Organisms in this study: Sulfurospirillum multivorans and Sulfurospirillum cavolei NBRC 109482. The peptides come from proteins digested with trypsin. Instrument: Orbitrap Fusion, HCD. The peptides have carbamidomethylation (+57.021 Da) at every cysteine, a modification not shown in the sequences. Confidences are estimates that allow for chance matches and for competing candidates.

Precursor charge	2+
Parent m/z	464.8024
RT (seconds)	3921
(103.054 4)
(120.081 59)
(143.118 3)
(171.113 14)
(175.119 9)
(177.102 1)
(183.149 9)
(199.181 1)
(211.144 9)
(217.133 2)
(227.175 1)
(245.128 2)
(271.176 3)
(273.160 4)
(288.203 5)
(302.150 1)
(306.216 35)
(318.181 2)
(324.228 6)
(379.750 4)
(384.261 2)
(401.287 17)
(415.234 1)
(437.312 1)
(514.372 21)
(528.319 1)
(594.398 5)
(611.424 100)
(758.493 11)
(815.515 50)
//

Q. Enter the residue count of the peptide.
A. Residue count: 8.

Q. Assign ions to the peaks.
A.
120.081 → immonium F
143.118 → a2+
171.113 → b2+
175.119 → y1+
183.149 → int(PL-CO)
199.181 → int(LI-CO)
211.144 → int(PL)
217.133 → int(FP-CO)
227.175 → int(LI)
245.128 → int(FP)
271.176 → y2-NH3+
288.203 → y2+
302.150 → int(GFP)
306.216 → y5++
318.181 → b3+
324.228 → int(PLI)
379.750 → y6++
384.261 → y3-NH3+
401.287 → y3+
415.234 → b4+
437.312 → int(PLII)
514.372 → y4+
528.319 → b5+
594.398 → y5-NH3+
611.424 → y5+
758.493 → y6+
815.515 → y7+

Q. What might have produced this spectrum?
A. IGFPLIIR (confidence 0.99)

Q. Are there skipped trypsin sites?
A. The peptide contains none.

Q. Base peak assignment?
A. It is y5+ at m/z 611.424: the last 5 residues (PLIIR), charge 1+.